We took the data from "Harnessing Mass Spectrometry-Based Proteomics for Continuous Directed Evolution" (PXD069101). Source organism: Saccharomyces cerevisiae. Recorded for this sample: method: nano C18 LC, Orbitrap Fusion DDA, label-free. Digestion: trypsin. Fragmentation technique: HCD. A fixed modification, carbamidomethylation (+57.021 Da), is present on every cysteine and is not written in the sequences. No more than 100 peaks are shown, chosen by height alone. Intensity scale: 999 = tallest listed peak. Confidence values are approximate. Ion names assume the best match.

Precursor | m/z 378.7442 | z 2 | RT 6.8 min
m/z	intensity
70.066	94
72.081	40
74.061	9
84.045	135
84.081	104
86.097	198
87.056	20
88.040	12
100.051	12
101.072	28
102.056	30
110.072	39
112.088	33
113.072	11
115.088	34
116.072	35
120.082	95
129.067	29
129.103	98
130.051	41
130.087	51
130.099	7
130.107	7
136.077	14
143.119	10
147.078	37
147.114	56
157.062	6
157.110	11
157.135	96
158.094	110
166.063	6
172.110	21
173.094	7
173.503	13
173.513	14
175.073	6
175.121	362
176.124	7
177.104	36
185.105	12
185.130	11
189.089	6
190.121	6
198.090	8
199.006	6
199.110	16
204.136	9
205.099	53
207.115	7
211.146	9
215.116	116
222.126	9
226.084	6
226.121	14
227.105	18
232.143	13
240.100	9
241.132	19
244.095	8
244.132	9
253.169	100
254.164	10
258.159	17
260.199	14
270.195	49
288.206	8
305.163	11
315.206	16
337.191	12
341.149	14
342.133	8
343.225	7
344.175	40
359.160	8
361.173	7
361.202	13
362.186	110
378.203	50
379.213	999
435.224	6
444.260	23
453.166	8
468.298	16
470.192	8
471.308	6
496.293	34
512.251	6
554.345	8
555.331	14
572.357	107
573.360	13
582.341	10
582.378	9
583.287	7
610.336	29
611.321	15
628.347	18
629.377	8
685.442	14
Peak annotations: y1 at 147.114 | y3 at 315.206 | y4 at 471.308 | y5 at 572.357 | y6 at 685.442 | y6^2+ at 343.225 | b2 at 185.130 | y1-18 at 129.103 | y1-17 at 130.087 | y5-18 at 554.345 | y5-17 at 555.331 | a2 at 157.135 | internal ITRP at 468.298 | immonium P at 70.066 | immonium T at 74.061 | immonium K-17 at 84.081 | immonium L/I at 86.097 | immonium R-17 at 112.088 | y5 13C at 573.360
Sequences that fit:
1) AITRPAK, 0.99
Chemical formula: C33H61N11O9; Calculated mass: 755.4654 Da; Precursor mass error: +11.2 ppm; Backbone bonds with an ion: 5 of 6; Taxon: Saccharomyces cerevisiae; Measured neutral mass: 755.474 Da; Residues the ladder does not order: P5-A6